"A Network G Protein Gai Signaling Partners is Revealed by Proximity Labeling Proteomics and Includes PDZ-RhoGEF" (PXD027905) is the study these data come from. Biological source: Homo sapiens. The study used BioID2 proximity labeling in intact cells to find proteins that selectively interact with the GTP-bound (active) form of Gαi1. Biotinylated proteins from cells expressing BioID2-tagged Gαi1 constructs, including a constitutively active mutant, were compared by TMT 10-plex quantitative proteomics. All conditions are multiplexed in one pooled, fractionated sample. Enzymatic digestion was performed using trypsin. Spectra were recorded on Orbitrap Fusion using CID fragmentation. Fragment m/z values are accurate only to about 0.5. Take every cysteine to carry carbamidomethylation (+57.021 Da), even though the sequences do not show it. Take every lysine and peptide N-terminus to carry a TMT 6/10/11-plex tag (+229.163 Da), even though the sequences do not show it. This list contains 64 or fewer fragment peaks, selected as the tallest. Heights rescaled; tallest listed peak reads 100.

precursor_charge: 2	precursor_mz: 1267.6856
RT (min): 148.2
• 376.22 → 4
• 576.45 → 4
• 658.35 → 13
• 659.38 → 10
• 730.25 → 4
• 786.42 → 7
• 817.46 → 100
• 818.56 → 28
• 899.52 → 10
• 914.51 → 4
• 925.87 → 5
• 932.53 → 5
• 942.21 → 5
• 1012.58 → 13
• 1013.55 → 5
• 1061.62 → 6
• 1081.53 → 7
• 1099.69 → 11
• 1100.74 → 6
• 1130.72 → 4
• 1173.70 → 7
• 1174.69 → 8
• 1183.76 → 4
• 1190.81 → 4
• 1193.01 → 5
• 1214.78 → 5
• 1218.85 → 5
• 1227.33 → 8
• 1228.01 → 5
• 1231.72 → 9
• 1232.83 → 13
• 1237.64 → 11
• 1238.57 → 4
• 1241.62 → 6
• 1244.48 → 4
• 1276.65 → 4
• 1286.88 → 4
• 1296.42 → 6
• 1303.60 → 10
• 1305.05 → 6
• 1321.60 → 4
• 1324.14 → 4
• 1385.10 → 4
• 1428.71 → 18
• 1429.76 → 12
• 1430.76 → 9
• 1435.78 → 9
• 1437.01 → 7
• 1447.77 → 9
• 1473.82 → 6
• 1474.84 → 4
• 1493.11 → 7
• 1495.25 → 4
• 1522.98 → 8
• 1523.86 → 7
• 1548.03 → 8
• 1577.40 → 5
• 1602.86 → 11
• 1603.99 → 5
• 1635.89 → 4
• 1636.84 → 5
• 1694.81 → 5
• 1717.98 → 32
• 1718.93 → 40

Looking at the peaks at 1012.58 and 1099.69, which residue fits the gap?
The spacing of 87.11 matches serine (S), whose residue mass is 87.03.

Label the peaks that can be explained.
376.22 → y(1)
576.45 → y(3)
817.46 → y(6)
932.53 → y(7)
1061.62 → y(8)
1174.69 → y(9)
1231.72 → y(10)
1435.78 → y(12)
1522.98 → y(13)
1635.89 → y(14)
658.35 → b(4)
786.42 → b(5)
899.52 → b(6)
1012.58 → b(7)
1099.69 → b(8)
1303.60 → b(10)
1473.82 → b(12)
1602.86 → b(13)
1717.98 → b(14)
914.51 → y(7)-H2O
1081.53 → b(8)-H2O
818.56 → y(6) 13C
1013.55 → b(7) 13C
1100.74 → b(8) 13C
1474.84 → b(12) 13C
1523.86 → y(13) 13C
1603.99 → b(13) 13C
1718.93 → b(14) 13C

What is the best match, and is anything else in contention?
AELDQLLSGFGLEDPGSSLK
Confidence: secure, 99%

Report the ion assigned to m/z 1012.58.
m/z 1012.58: b(7), the first 7 residues (AELDQLL), charge 1+.

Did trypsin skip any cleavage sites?
No missed sites.

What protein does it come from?
Tensin-3 (TNS3, Q68CZ2), residues 423 to 442.